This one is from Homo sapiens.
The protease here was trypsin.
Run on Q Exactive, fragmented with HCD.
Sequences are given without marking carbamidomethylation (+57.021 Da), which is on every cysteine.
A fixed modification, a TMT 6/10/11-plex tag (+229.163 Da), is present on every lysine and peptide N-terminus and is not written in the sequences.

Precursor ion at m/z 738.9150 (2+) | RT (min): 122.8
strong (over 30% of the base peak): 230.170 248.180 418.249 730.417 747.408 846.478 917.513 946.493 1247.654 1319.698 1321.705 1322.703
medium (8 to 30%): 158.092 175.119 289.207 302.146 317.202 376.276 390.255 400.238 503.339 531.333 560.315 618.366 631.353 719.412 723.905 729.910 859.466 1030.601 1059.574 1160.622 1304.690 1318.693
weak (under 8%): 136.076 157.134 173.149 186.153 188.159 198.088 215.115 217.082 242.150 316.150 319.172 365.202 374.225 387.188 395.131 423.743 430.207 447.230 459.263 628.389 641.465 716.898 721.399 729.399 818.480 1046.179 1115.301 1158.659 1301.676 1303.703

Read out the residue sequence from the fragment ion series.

Precursor: m/z 738.9150; charge: 2+; neutral mass: 1475.815 Da.

y series, C-terminal residue first, counted from water plus a proton (19.018):
y1 175.119: +156.101 = R
y3 319.172: +144.053 = a gap that may be G + S (this step gives no order)
y4 447.230: +128.058 = Q
y5 560.315: +113.085 = L/I
y6 631.353: +71.038 = A
y7 730.417: +99.064 = V
y8 859.466: +129.049 = E
y9 946.493: +87.027 = S
y10 1059.574: +113.081 = L/I
y11 1160.622: +101.048 = T
Last y ion to whole peptide (MH+): 316.20 = S with the terminal +229.16

b ions in order from the N-terminus, measured from a proton (1.007):
b1 317.202: +316.195 = S with the terminal +229.16
b2 418.249: +101.047 = T
b3 531.333: +113.084 = L/I
b4 618.366: +87.033 = S
b5 747.408: +129.042 = E
b6 846.478: +99.070 = V
b7 917.513: +71.035 = A
b8 1030.601: +113.088 = L/I
b9 1158.659: +128.058 = Q
Subtracting water and the last b ion from MH+: 300.15 = a stretch that the mass alone does not identify

Putting the steps together: STLSEVALQ(144.053 Da)R. This is not a full sequence. L is written for L/I.

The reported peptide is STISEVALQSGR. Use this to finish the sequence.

144.053 = SG (calculated 144.053)
Calculated mass 1475.815 Da; observed 1475.815 Da.

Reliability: near certain, 99%
Ions assigned:
158.092,y1-NH3
175.119,y1
215.115,y2-NH3
217.082,int SE
230.170,whole tag
242.150,int LQ
289.207,a1
302.146,y3-NH3
316.150,int SEV
317.202,b1
319.172,y3
387.188,int SEVA
390.255,a2
400.238,b2-H2O
418.249,b2
430.207,y4-NH3
447.230,y4
503.339,a3
531.333,b3
560.315,y5
618.366,b4
631.353,y6
719.412,a5
729.399,b5-H2O
729.910,prec-H2O 2+
730.417,y7
747.408,b5
818.480,a6
846.478,b6
859.466,y8
917.513,b7
946.493,y9
1030.601,b8
1059.574,y10
1158.659,b9
1160.622,y11